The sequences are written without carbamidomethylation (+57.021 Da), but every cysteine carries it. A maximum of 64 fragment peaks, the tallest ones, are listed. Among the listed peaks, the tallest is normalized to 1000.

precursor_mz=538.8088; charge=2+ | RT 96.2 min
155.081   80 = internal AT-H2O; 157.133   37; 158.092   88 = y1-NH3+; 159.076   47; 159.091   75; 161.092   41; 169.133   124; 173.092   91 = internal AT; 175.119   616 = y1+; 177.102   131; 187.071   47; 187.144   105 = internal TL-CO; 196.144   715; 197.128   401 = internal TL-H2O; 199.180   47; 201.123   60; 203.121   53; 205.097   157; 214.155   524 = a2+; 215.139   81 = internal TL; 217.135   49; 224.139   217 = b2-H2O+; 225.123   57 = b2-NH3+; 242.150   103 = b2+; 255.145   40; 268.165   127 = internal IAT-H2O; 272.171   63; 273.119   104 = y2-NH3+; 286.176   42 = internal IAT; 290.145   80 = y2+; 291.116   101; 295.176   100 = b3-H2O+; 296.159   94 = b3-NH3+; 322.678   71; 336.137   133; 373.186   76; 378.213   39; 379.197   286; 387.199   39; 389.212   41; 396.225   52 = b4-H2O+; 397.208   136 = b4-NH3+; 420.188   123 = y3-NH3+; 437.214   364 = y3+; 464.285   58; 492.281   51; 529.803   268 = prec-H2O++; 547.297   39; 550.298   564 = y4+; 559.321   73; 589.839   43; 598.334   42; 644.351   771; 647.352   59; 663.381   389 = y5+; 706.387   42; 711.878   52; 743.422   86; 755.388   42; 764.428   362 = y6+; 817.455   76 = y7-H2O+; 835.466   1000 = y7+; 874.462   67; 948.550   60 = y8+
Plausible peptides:
  QIATLIFDR (firm)
Formula: C49H81N13O14
Error: +0.4 ppm
Intensity explained: 62%
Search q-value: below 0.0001
Protein: Transcriptional regulator, GntR family (SPO0762, Q5LVE0)
Residues: 180-188
Precursor neutral mass: 1075.603 Da
Probable second peptide in the scan: GFMVPFQPR (2+, m/z 539.78): 205.10 b2+, 272.17 y2+, 336.14 b3+, 547.30 y4+, 644.35 y5+, 743.42 y6+, 874.46 y7+

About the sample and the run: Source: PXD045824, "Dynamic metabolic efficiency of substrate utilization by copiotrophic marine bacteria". The study covers Alteromonas macleodii and Ruegeria pomeroyi DSS-3. The sample: strain: DSS-3; material: cells; medium: acetate. The sample was digested using trypsin. Recorded on Orbitrap Fusion.